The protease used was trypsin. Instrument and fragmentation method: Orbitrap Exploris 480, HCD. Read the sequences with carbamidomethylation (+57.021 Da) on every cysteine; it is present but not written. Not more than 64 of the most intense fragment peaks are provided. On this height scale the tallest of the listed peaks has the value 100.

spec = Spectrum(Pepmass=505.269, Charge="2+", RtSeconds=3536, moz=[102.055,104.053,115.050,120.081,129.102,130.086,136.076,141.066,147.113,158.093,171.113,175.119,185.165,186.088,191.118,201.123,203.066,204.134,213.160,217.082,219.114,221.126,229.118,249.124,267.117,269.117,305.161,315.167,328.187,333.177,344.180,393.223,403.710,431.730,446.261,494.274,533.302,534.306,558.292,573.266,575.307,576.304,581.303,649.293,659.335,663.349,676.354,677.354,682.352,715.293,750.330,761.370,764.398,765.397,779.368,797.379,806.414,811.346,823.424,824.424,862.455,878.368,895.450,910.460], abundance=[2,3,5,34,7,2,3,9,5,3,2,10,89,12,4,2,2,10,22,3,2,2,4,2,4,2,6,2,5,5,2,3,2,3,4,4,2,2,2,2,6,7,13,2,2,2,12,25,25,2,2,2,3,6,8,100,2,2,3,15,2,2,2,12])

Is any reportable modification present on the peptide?
No modification to report.

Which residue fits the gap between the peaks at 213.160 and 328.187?
Delta = 115.027; match: aspartate (D) (residue mass 115.027).

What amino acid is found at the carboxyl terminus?
Arginine, symbol R.

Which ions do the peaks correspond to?
120.081,Imm-F
158.093,y1-NH3
175.119,y1
185.165,a2
191.118,internal AF-CO
201.123,internal ID-CO
213.160,b2
217.082,internal DT
219.114,internal AF
229.118,internal ID
305.161,y2-NH3
328.187,b3
393.223,y3
494.274,y4
581.303,y5
682.352,y6
779.368,y7-H2O
797.379,y7
910.460,y8

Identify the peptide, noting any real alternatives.
VIDTSTAFR
Est. probability: 99%
Probable co-eluting peptide: GGAFTELEGK [z=2] - b2 115.050, y1 147.113, b3 186.088, y2 204.134, y3 333.177, y4 446.261, y5 575.307, y6 676.354, y7 823.424